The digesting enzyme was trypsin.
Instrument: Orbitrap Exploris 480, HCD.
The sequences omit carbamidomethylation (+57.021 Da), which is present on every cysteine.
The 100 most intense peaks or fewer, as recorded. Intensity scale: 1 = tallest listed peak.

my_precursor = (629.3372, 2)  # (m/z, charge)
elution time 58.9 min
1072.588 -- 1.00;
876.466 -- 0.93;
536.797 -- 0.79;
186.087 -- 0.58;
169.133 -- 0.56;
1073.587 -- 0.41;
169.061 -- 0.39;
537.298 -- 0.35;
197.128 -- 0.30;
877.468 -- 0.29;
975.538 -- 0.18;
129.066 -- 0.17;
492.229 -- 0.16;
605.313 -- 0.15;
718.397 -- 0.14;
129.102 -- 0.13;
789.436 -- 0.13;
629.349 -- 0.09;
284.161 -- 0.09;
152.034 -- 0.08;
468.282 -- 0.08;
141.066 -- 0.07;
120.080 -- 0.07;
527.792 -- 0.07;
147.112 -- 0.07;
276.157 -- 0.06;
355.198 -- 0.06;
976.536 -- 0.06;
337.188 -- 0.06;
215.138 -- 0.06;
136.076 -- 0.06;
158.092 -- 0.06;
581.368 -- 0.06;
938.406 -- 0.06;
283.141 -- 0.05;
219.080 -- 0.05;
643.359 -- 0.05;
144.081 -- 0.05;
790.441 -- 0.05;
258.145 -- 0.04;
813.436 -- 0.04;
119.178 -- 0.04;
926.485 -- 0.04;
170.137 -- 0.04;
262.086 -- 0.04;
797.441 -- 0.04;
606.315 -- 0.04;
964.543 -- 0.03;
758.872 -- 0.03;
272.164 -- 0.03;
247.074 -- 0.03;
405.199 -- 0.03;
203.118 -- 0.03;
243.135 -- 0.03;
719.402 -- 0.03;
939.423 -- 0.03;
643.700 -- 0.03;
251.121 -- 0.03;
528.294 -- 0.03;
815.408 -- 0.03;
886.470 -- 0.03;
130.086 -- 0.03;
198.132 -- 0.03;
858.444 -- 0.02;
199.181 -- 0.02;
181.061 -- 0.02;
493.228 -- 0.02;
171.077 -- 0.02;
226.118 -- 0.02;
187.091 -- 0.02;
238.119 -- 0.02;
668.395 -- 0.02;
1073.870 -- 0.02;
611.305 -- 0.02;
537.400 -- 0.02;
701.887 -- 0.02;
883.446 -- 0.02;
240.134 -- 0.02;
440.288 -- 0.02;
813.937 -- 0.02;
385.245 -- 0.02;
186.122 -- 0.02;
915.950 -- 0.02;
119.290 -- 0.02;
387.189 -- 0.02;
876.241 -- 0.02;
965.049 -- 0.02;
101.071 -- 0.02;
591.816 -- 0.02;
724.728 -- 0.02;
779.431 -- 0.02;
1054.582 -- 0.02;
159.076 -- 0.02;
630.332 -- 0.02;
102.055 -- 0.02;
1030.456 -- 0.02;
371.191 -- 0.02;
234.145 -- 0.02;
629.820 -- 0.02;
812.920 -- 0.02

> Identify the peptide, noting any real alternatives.
GQPVSALLSEEK (confidence 0.99)

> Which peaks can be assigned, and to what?
101.071 (immonium Q) | 102.055 (immonium E) | 129.102 (y(1)-H2O) | 130.086 (y(1)-NH3) | 141.066 (internal-SA-H2O) | 147.112 (y(1)) | 158.092 (a(2)) | 159.076 (internal-SA) | 169.061 (b(2)-NH3) | 169.133 (internal-PV-CO) | 170.137 (internal-PV-CO isotope) | 186.087 (b(2)) | 187.091 (b(2) isotope) | 197.128 (internal-PV) | 198.132 (internal-PV isotope) | 226.118 (internal-QP) | 258.145 (y(2)-H2O) | 276.157 (y(2)) | 283.141 (b(3)) | 284.161 (internal-PVS) | 355.198 (internal-PVSA) | 385.245 (internal-SALL) | 387.189 (y(3)-H2O) | 405.199 (y(3)) | 468.282 (internal-PVSAL) | 492.229 (y(4)) | 493.228 (y(4) isotope) | 527.792 (y(10)-H2O++) | 528.294 (y(10)-H2O++ isotope) | 536.797 (y(10)++) | 537.298 (y(10)++ isotope) | 581.368 (internal-PVSALL) | 591.816 (y(11)-H2O++) | 605.313 (y(5)) | 606.315 (y(5) isotope) | 718.397 (y(6)) | 719.402 (y(6) isotope) | 789.436 (y(7)) | 790.441 (y(7) isotope) | 876.466 (y(8)) | 877.468 (y(8) isotope) | 975.538 (y(9)) | 976.536 (y(9) isotope) | 1054.582 (y(10)-H2O) | 1072.588 (y(10)) | 1073.587 (y(10) isotope)